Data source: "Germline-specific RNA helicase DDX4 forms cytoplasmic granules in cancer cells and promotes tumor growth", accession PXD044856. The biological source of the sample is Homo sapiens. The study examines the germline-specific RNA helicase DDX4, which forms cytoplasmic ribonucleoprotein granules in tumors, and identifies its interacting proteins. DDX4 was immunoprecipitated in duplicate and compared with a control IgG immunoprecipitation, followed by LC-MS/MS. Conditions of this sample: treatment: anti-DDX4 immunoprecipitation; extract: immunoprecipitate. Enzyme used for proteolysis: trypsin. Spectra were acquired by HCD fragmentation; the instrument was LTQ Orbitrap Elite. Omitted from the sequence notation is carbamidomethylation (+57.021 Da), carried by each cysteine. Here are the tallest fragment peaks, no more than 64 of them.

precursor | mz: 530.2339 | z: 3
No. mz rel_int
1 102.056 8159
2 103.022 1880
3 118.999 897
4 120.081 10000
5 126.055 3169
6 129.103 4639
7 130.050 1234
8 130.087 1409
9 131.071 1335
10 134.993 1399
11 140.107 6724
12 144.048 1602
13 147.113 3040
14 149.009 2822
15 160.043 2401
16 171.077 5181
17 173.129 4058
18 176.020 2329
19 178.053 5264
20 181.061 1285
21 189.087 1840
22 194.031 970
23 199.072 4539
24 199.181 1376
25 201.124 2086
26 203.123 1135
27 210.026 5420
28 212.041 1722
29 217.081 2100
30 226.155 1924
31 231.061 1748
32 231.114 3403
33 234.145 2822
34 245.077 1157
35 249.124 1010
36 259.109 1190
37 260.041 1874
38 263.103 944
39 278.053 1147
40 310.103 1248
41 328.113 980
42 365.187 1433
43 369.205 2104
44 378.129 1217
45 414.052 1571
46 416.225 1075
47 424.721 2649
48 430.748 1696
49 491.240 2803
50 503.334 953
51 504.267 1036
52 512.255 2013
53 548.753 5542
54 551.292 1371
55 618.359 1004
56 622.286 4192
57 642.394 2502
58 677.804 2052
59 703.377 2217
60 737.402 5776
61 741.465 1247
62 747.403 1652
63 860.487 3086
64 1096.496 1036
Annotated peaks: y1 +K 147.113; y2 +S 234.145; y3 +M 365.187; y4 +F 512.255; y6 +PK 737.402; y6^2 369.205; y8^2 +DE 491.240; y9 +D 1096.496; y9^2 548.753; y10^2 +F 622.286; b2 +ES 217.081; y1-18 129.103; y1-17 130.087; y7-18^2 424.721; y11-18^2 677.804; b2-18 199.072; b3-18 328.113; a1 102.056; a2 189.087; internal PK 226.155; internal DD 231.061; internal DE 245.077; internal FD 263.103; internal FDD 378.129; internal PKFM 504.267; imm. F 120.081
Proposed sequence: ESEFDDEPKFMSK
Assignment confidence: 99%
Mods: none
Share of listed intensity explained: 48%
Bonds covered: 9 of 12
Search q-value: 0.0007
Protein match: Thyroid hormone receptor-associated protein 3 (THRAP3, Q9Y2W1)
Residues: 443-455
Precursor neutral mass: 1587.680 Da